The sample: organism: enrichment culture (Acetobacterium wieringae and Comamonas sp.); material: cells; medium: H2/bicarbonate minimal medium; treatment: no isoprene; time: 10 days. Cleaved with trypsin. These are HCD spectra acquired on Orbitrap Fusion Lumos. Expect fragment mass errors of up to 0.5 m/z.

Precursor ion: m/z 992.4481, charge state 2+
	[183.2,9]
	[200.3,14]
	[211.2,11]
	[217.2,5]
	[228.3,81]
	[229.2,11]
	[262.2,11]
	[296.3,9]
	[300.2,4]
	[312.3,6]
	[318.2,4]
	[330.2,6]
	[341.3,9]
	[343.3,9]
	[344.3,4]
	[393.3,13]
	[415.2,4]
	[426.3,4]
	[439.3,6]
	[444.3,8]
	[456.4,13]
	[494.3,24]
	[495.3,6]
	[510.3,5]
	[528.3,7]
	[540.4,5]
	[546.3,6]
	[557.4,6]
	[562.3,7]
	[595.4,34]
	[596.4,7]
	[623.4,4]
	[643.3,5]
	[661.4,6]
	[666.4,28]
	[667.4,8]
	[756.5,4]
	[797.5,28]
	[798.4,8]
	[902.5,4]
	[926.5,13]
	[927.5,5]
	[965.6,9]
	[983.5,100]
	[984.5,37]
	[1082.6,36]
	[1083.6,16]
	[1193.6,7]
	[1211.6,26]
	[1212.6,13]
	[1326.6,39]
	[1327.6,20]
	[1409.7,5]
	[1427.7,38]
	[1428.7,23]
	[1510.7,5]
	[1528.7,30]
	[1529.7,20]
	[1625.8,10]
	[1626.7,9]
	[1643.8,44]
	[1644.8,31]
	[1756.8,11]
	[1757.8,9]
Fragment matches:
* 262.2 = y_2+
* 393.3 = y_3+
* 494.3 = y_4+
* 595.4 = y_5+
* 666.4 = y_6+
* 797.5 = y_7+
* 926.5 = y_8+
* 1082.6 = y_10+
* 1211.6 = y_11+
* 1326.6 = y_12+
* 1427.7 = y_13+
* 1528.7 = y_14+
* 1643.8 = y_15+
* 1756.8 = y_16+
* 228.3 = b_2+
* 341.3 = b_3+
* 456.4 = b_4+
* 557.4 = b_5+
* 902.5 = b_8+
* 965.6 = y_9-H2O+
* 1193.6 = y_11-H2O+
* 1409.7 = y_13-H2O+
* 1510.7 = y_14-H2O+
* 1625.8 = y_15-H2O+
* 211.2 = b_2-NH3+
* 439.3 = b_4-NH3+
* 540.4 = b_5-NH3+
* 756.5 = b_7-NH3+
* 200.3 = a_2+
* 495.3 = y_4+ isotope
* 596.4 = y_5+ isotope
* 667.4 = y_6+ isotope
* 798.4 = y_7+ isotope
* 927.5 = y_8+ isotope
* 1083.6 = y_10+ isotope
* 1212.6 = y_11+ isotope
* 1327.6 = y_12+ isotope
* 1428.7 = y_13+ isotope
* 1529.7 = y_14+ isotope
* 1644.8 = y_15+ isotope
* 1757.8 = y_16+ isotope
Assignment: LNIDTTDEVGEMATTMDK [firm, 99%]
Modifications: none
Chemical formula: C80H134N20O34S2
Calculated mass: 1982.8813 Da
Error: +0.2 ppm
Share of listed intensity explained: 73%
Neutral mass: 1982.882 Da
Order not fixed by the main ion series: L1-N2, V9-G10, D17-K18